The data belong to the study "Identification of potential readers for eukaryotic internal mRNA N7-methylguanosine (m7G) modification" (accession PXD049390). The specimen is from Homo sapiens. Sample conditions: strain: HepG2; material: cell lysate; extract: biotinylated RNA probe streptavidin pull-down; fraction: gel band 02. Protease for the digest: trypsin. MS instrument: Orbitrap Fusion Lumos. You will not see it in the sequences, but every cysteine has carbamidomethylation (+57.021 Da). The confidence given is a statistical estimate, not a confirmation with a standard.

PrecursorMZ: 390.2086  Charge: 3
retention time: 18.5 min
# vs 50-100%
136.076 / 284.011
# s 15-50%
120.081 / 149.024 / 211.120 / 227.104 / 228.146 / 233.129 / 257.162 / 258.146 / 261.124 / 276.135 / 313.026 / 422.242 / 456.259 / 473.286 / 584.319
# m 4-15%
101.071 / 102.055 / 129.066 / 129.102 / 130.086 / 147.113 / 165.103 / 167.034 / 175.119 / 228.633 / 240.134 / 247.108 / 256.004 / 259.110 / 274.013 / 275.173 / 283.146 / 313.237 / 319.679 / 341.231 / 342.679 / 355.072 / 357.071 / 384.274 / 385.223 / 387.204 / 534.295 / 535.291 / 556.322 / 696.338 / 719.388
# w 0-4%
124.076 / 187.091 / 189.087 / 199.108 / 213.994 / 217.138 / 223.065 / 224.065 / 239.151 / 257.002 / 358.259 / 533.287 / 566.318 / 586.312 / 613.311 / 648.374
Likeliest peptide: ARLN(+0.98)QYFQK (0.98)
Chemical formula: C53H81N15O15; Calculated monoisotopic mass: 1167.6037 Da; Error: +0.3 ppm; Share of listed intensity explained: 45%; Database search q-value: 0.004; Protein match: ATP-dependent RNA helicase A (DHX9, Q08211); Residues: 183-191; Organism: Homo sapiens
Fragment assignments: 101.071 -> immonium Q; 120.081 -> immonium F; 129.102 -> y1-H2O; 130.086 -> y1-NH3; 136.076 -> immonium Y; 147.113 -> y1; 211.120 -> b2-NH3; 228.146 -> b2; 228.633 -> b4++; 257.162 -> y2-H2O; 258.146 -> y2-NH3; 275.173 -> y2; 313.237 -> a3; 341.231 -> b3; 385.223 -> RLN(+0.98) internal; 422.242 -> y3; 456.259 -> b4; 556.322 -> a5; 584.319 -> b5; 696.338 -> y5-NH3